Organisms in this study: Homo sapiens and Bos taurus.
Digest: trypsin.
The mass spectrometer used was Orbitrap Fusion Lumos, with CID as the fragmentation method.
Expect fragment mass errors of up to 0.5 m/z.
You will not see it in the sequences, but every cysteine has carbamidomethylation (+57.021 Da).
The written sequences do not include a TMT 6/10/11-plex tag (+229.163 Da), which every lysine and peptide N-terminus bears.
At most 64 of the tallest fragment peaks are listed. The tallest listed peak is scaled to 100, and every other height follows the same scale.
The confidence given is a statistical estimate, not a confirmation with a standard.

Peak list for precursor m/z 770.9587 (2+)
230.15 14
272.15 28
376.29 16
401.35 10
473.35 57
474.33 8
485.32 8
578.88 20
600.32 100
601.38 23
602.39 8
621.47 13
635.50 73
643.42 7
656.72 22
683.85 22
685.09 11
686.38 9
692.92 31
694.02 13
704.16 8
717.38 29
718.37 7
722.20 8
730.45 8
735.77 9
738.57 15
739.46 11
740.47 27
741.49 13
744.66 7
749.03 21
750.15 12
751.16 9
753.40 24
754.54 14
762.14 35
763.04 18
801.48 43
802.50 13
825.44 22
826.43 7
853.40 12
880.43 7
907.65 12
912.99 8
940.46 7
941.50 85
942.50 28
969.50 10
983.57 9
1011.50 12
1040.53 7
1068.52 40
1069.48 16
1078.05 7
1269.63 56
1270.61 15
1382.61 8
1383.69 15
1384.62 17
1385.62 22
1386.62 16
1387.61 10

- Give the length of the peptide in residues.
  10 residues long.

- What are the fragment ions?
  376.29: y1 +K; 473.35: y2 +P; 643.42: y4 +GL; 740.47: y5 +P; 600.32: y9++; 801.48: b5; 1068.52: b8 +PGL; 880.43: b6-H2O; 1040.53: a8; 762.14: p-H2O++; 474.33: y2 iso1; 741.49: y5 iso1; 802.50: b5 iso1; 1069.48: b8 iso1

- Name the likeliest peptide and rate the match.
  1. IESNQPGLPK (firm)

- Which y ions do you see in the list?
  y1, y2, y4, y5 and y9.

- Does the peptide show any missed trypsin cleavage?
  No site was missed.

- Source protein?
  SPATA31 subfamily G member 1 (SPATA31G1, A0A3Q1M449, Bos taurus), residues 884 to 893.

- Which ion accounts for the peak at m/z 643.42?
  Peak at m/z 643.42, assigned y4: the last 4 residues (GLPK), charge 1+.